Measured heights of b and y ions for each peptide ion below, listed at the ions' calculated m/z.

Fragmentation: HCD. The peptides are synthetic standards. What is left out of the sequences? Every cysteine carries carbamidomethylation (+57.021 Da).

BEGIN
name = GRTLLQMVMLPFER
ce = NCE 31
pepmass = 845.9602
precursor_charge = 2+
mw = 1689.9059
      m/e    Height assignment
   175.12     10000        y1
  1516.80      7808       b13
  1143.64      7466       b10
   548.28      4338        y4
  1022.52      3408        y8
   661.37      2876        y5
   214.13      2661        b2
  1477.79      2289       y12
  1150.57      2196        y9
  1030.55      2145        b9
   891.48      2046        y7
  1263.66      1658       y10
   899.51      1598        b8
  1376.74      1525       y11
   428.26      1295        b4
END

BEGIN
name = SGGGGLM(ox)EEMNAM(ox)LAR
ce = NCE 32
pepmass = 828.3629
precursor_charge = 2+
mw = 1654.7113
      m/e    Height assignment
  1080.48     10000        y9
   822.40      8872        y7
   951.44      8110        y8
  1227.52      6479       y10
   691.36      5942        y6
   175.12      4602        y1
   429.21      4136        b6
   577.31      3831        y5
   246.16      3777        y2
   359.24      3457        y3
   316.13      3418        b5
   506.28      3394        y4
   576.24      1499        b7
   614.26      1390     y10++
   834.33      1322        b9
   756.34      1016     y14++
   705.29       911        b8
  1397.62       706       y12
   145.06       702        b2
   202.08       555        b3
  1340.60       518       y11
   670.80       451     y11++
   965.37       398       b10
   259.10       388        b4
  1150.45       340       b12
END

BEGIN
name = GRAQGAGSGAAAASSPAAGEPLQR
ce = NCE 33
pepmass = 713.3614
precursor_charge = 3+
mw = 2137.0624
      m/e    Height assignment
   938.51     10000        y9
   699.38      3691        y6
   469.76      3564      y9++
   513.31      3257        y4
   770.42      3257        y7
   442.72      3025     b11++
   478.24      2822     b12++
   884.43      2332       b11
   841.45      1976        y8
  1026.51      1967       b13
  1112.57      1920       y11
  1200.57      1871       b15
  1025.54      1750       y10
   407.20      1642     b10++
   813.38      1641     b20++
   813.40      1641       b10
   955.47      1578       b12
  1183.61      1082       y12
   513.76       888     b13++
   742.36       733        b9
   175.12       665        y1
   642.36       605        y5
   927.46       547     y21++
   541.28       508        b6
   685.34       461        b8
   371.68       368      b9++
  1254.64       339       y13
   598.31       226        b7
   557.27       207     b14++
   413.23       176        b4
   303.18       166        y2
   649.32       135     b16++
END

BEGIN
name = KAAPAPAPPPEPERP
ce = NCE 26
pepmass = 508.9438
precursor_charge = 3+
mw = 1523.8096
      m/e    Height assignment
   459.74     10000      y8++
   607.36      8604        b7
   724.36      3657        y6
   821.42      3218        y7
   411.21      2739      y7++
   439.27      1990        b5
   352.71      1213      b8++
   498.27       987        y4
   268.66       905      b6++
   304.18       782      b7++
   918.47       760        y8
   704.41       411        b8
   362.68       353      y6++
   401.23       346      b9++
   116.07       319        y1
   627.31       275        y5
   536.32       193        b6
   249.64       155      y4++
   368.23       151        b4
   543.78       128     y10++
   272.17       102        y2
   698.86        97     y14++
   271.18        93        b3
   449.76        77     b10++
   514.28        76     b11++
   989.51        72        y9
END

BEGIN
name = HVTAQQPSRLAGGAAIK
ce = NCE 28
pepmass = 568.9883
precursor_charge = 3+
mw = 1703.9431
      m/e    Height assignment
   734.92     10000     y15++
   723.38      3450     b15++
   237.13      3337        b2
   784.45      2900     y16++
   687.87      1383     b14++
   147.11      1117        y1
   684.39       797     y14++
   779.93       670     b16++
   260.20       506        y2
   652.35       333     b13++
   648.87       287     y13++
   665.34       261        b6
   338.18       191        b3
   537.28       178        b5
  1040.62       165       y11
   584.84       163     y12++
   595.33       154     b11++
   331.23       152        y3
   520.81        80     y11++
   409.22        72        b4
   516.31        66        y6
   700.44        55        y8
END

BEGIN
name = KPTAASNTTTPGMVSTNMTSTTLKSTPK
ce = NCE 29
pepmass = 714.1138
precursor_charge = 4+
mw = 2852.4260
      m/e    Height assignment
   940.98     10000     y18++
   627.65      7266    y18+++
   705.37      4121     y13++
   973.49      2979       b10
   748.88      2864     y14++
   892.45      2413     y17++
   798.42      1871     y15++
   244.17      1843        y2
   872.45      1667        b9
   771.40      1592        b8
   991.50      1543     y19++
   661.34      1320    y19+++
   147.11      1301        y1
   670.35      1255        b7
  1063.60      1199       y10
   863.94      1069     y16++
   226.15       710        b2
   962.55       616        y9
   535.78       565     b11++
   432.25       555        y4
   386.20       513      b8++
   560.34       443        y5
  1496.76       396       y14
   532.30       349     y10++
   556.31       316        b6
   595.30       315    y17+++
END

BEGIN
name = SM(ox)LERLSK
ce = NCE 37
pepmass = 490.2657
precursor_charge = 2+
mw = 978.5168
      m/e    Height assignment
   745.46     10000        y6
   632.37      4312        y5
   235.07      2788        b2
   147.11      2256        y1
   234.14      1652        y2
   503.33      1592        y4
   373.23       972      y6++
   633.30       635        b5
   446.75       606      y7++
   347.23       399        y3
   317.15       368      b5++
   348.16       342        b3
   833.42       280        b7
   316.69       111      y5++
END

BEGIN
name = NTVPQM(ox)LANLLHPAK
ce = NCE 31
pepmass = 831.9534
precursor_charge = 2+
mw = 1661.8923
      m/e    Height assignment
   674.87     10000     y12++
  1348.74      6064       y12
   315.20      4973        y3
   216.10      3762        b2
   147.11      1343        y1
   452.26      1298        y4
  1123.63      1272       y10
   315.17       829        b3
   863.51       695        y8
   724.41       576     y13++
   976.59       429        y9
   792.47       427        y7
   678.43       426        y6
   565.35       423        y5
END

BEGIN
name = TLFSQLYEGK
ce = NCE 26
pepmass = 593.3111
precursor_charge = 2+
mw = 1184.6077
      m/e    Height assignment
   971.48     10000        y8
   215.14      4507        b2
   824.41      3757        y7
   486.25      1316      y8++
   496.24      1021        y4
   609.32       883        y5
   737.38       787        y6
   204.13       706        y2
   333.18       504        y3
   362.21       496        b3
   542.79       207      y9++
  1084.57       149        y9
   449.24       109        b4
   369.20       103      y6++
   577.30       103        b5
   147.11        85        y1
   690.38        85        b6
   412.71        66      y7++
   982.49        51        b8
   853.45        41        b7
END

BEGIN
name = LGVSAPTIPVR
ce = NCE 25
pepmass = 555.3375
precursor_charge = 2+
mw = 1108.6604
      m/e    Height assignment
   682.42     10000        y6
   840.49      3550        y8
   428.25      1730        b5
   753.46      1447        y7
   371.24      1316        y3
   341.72      1166      y6++
   270.18      1006        b3
   171.11       537        b2
   357.21       483        b4
   996.58       449       y10
   470.28       382      y9++
   377.23       343      y7++
   585.37       224        y5
   939.56       173        y9
   484.32       128        y4
   739.43       127        b8
   175.12        91        y1
   420.75        80      y8++
   498.80        69     y10++
   626.35        46        b7
   525.30        29        b6
   274.19        20        y2
   935.56        13       b10
END

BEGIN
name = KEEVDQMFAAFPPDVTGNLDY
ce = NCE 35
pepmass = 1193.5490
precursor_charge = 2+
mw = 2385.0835
      m/e    Height assignment
  1090.51     10000       y10
  1296.59      2561       b11
  1149.52      1855       b10
   682.30      1199        y6
   601.28      1080        b5
  1078.49      1016        b9
  1007.45       884        b8
   993.45       862        y9
   860.38       842        b7
   729.34       690        b6
   486.26       578        b4
   297.11       440        y2
   182.08       387        y1
  1237.57       341       y11
   258.14       314        b2
   781.37       257        y7
   581.26       175        y5
  1393.65       172       b12
   803.37       124     b14++
   575.27       105     b10++
END

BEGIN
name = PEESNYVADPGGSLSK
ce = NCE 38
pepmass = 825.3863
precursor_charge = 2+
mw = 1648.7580
      m/e    Height assignment
   645.36     10000        y7
   227.10      3721        b2
   356.15      2388        b3
   234.14      1373        y2
   443.18       983        b4
   831.42       850        y9
   720.28       699        b6
   347.23       668        y3
   434.26       601        y4
   491.28       594        y5
   548.30       584        y6
   557.22       569        b5
   760.38       545        y8
   930.49       510       y10
   147.11       458        y1
  1093.55       179       y11
  1005.42       161        b9
   819.35       142        b7
  1294.63        94       y13
  1207.60        78       y12
   890.39        38        b8
END